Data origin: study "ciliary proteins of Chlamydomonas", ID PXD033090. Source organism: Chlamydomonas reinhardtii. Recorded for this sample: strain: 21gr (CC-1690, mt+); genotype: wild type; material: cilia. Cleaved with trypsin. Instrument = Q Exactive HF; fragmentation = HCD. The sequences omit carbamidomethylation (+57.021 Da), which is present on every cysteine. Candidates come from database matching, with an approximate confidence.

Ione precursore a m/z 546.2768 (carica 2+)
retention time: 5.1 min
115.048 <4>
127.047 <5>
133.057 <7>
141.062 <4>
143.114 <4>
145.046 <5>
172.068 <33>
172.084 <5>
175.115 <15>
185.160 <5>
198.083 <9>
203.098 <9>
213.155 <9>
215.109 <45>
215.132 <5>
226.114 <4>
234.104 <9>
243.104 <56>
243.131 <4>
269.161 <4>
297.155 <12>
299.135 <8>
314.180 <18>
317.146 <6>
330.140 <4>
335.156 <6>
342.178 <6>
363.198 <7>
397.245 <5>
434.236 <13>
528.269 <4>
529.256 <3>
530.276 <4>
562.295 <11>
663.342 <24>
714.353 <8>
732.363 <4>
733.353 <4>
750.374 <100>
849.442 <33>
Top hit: GGGAVSTQASTR, secure, 99%
Mods: none | Molecular formula: C42H74N16O18 | Matched intensity: 45% | Cleavages seen: 6 of 11 | Neutral mass: 1090.539 Da | Residues whose order the peaks leave open: G1-A4, S10-R12
Matched peaks: [(363.20, "y3"), (434.24, "y4"), (562.30, "y5"), (663.34, "y6"), (750.37, "y7"), (849.44, "y8"), (342.18, "b5"), (732.36, "y7-H2O"), (733.35, "y7-NH3"), (314.18, "a5"), (299.14, "int. STQ-H2O"), (317.15, "int. STQ")]